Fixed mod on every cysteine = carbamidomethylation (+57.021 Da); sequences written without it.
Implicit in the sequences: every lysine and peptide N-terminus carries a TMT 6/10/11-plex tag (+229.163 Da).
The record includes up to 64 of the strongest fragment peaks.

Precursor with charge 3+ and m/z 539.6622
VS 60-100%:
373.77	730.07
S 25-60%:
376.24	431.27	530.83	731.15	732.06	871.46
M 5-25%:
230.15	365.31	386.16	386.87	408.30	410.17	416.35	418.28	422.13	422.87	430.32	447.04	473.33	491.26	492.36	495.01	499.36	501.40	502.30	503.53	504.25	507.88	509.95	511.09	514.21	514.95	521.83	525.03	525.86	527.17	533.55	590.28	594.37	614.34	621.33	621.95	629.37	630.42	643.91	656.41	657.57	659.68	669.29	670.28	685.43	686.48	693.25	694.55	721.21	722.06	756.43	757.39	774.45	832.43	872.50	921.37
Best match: TVAIAADRVDK
How sure: 99%
Modifications: only the fixed ones
Precursor mass error: -0.9 ppm
Explained intensity: 36%
Bonds covered: 9 of 10
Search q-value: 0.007
Residues the ladder does not order: A3-I4
Annotated peaks:
- y4²⁺, 373.77
- b7, 871.46
- y5²⁺, 431.27
- y1, 376.24
- y3, 590.28
- b5, 685.43
- a3, 473.33
- b8²⁺, 514.21
- b4, 614.34
- y10²⁺, 643.91
- b10²⁺, 621.33
- b6, 756.43
- y2, 491.26
- y9²⁺, 594.37
- b2, 430.32
- b7 13C, 872.50
- b5 13C, 686.48
- b6 13C, 757.39

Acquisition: Sample species: Mus musculus. Protease for the digest: trypsin. Instrument: Orbitrap Fusion Lumos; fragmentation: CID. MS2 resolution: low (0.5 m/z tolerance).